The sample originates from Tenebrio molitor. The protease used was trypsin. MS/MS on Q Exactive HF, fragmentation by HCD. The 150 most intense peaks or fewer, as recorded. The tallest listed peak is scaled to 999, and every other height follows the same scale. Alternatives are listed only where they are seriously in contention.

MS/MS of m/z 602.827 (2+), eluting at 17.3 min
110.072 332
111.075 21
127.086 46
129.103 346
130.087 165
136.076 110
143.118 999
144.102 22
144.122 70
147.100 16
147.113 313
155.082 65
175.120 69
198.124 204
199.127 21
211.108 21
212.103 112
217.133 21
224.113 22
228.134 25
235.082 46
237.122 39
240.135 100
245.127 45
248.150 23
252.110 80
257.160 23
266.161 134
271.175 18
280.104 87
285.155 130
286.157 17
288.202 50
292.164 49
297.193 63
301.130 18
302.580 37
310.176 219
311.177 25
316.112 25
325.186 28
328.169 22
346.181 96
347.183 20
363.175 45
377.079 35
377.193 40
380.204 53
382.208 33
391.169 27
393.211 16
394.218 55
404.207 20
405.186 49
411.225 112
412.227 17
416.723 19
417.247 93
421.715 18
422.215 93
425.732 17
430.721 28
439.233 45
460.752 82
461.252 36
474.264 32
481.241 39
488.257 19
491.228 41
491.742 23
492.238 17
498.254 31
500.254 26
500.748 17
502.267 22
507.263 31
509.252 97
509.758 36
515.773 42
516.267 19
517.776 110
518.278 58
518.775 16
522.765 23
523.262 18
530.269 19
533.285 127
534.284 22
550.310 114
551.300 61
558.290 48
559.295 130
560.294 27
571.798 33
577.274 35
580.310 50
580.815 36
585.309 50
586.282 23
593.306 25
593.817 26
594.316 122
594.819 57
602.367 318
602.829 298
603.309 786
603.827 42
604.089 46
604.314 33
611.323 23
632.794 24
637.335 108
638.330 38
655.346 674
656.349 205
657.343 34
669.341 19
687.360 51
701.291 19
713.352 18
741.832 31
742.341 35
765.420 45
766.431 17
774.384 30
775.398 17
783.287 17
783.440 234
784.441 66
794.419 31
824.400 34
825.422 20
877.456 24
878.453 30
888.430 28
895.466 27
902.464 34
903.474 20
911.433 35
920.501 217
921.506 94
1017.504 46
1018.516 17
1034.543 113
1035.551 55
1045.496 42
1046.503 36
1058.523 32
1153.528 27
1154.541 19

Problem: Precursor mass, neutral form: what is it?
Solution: 1203.639 Da, which is the difference m/z − 1.00728 multiplied by 2.

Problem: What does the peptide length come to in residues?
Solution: Length: 9 residues.

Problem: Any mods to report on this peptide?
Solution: Yes. To be listed: carbamidomethylation on the N-terminus.

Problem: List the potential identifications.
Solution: [Carbamidomethyl]-LNHKPFTYK
Confidence: 90%
Other contenders: n/a

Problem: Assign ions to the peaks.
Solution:
147.113  y1 +K
310.176  y2 +Y
411.225  y3 +T
558.290  y4 +F
655.346  y5 +P
783.440  y6 +K
920.501  y7 +H
460.752  y7²⁺
1034.543  y8 +N
517.776  y8²⁺
285.155  b2 +[Carbamidomethyl]-LN
422.215  b3 +H
550.310  b4 +K
129.103  y1-H2O
130.087  y1-NH3
292.164  y2-H2O
393.211  y3-H2O
637.335  y5-H2O
765.420  y6-H2O
1017.504  y8-NH3
404.207  b3-H2O
405.186  b3-NH3
533.285  b4-NH3
878.453  b7-NH3
439.233  b7-H2O²⁺
143.118  a1
257.160  a2
394.218  a3
593.817  prec-H2O²⁺
594.316  prec-NH3²⁺
602.829  prec²⁺
217.133  internal-PF-CO
224.113  internal-NH-CO
245.127  internal-PF
252.110  internal-NH
266.161  internal-HK
380.204  internal-NHK
110.072  imm. H
136.076  imm. Y
111.075  imm. H M+1
144.122  a1 M+1
286.157  b2 M+1
311.177  y2 M+1
412.227  y3 M+1
461.252  y7²⁺ M+1
518.278  y8²⁺ M+1
518.775  y8²⁺ M+2
534.284  b4-NH3 M+1
594.819  prec-NH3²⁺ M+1
656.349  y5 M+1
784.441  y6 M+1
921.506  y7 M+1
1018.516  y8-NH3 M+1
1035.551  y8 M+1